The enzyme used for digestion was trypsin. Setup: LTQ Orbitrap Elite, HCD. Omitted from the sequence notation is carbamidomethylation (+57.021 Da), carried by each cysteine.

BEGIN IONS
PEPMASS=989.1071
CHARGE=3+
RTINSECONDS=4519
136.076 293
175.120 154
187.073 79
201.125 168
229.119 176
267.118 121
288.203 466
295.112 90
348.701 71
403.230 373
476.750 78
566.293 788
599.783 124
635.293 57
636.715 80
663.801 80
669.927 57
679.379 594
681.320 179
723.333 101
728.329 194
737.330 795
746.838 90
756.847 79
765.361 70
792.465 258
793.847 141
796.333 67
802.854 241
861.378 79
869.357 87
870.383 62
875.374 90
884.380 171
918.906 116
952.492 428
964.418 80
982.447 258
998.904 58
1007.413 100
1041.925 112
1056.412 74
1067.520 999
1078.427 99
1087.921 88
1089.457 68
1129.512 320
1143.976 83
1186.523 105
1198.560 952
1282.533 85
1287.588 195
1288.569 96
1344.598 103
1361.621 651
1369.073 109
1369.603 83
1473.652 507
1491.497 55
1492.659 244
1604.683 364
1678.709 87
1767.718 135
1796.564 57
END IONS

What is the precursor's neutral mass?
2964.299 Da, calculated as (m/z − 1.00728) × 3.

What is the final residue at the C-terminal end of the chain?
R, arginine.

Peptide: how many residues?
It has 25 residues.

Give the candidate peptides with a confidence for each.
VEESGEHTIFGTGEMYMDCLLYDLR [99%]

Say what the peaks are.
136.08: imm. Y | 175.12: y(1) | 187.07: internal-GE | 201.13: a(2) | 229.12: b(2) | 267.12: internal-MY-CO | 288.20: y(2) | 295.11: internal-MY | 403.23: y(3) | 476.75: y(7)++ | 566.29: y(4) | 599.78: y(9)++ | 635.29: b(12)-H2O++ | 663.80: b(13)-H2O++ | 679.38: y(5) | 681.32: y(10)++ | 728.33: b(14)-H2O++ | 737.33: b(14)++ | 746.84: y(11)++ | 792.47: y(6) | 793.85: b(15)-H2O++ | 802.85: b(15)++ | 869.36: b(8) | 875.37: b(16)-H2O++ | 884.38: b(16)++ | 918.91: y(15)++ | 952.49: y(7) | 982.45: b(9) | 1007.41: b(18)++ | 1067.52: y(8) | 1078.43: b(19)-H2O++ | 1129.51: b(10) | 1143.98: b(20)++ | 1186.52: b(11) | 1198.56: y(9) | 1287.59: b(12) | 1344.60: b(13) | 1361.62: y(10) | 1473.65: b(14) | 1492.66: y(11) | 1604.68: b(15) | 1678.71: y(13)

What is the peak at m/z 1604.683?
m/z 1604.683 is due to b(15), that is, the first 15 residues (VEESGEHTIFGTGEM), charge 1+.

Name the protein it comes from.
Pre-mRNA-splicing factor cwf10 (cwf10, O94316), residues 635 to 659.